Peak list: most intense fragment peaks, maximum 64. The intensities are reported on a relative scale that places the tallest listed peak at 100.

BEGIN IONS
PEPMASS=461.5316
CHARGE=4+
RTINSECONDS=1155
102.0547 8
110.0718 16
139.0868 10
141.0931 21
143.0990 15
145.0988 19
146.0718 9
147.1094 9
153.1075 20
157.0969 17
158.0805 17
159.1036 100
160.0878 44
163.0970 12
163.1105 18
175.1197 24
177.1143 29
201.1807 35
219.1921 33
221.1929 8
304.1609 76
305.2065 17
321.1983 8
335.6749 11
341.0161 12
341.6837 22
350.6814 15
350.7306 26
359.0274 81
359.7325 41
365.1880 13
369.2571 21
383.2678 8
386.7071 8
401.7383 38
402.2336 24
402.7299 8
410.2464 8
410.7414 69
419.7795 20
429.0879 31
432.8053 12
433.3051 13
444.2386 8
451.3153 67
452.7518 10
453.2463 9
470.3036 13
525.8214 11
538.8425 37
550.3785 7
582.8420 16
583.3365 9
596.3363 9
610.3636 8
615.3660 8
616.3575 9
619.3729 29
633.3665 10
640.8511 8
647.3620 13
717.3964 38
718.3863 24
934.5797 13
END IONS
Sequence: (+304.21)-K(+304.21)TPDNEVK(+304.21)
Est. probability: 0.90
Molecular formula: C60[13C]21H139N20[15N]3O24 | Theoretical neutral mass: 1842.0979 Da | Precursor mass error: -0.3 ppm | Explained intensity: 13% | Backbone bonds with an ion: 6 of 7 | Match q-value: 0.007 | Order not shown by the fragments: P3-D4
Ion assignments: 451.3153: y1; 550.3785: y2; 369.2571: b1^2; 419.7795: b2^2; 525.8214: b4^2; 582.8420: b5^2; 647.3620: b6^2; 433.3051: y1-H2O; 102.0547: imm E

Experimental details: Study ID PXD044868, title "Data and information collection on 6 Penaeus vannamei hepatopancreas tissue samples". Organism(s): Penaeus vannamei. The sample: material: hepatopancreas; treatment: white spot syndrome virus infection; time: 12 h post infection. The enzyme used for digestion was trypsin. Which instrument? Q Exactive HF.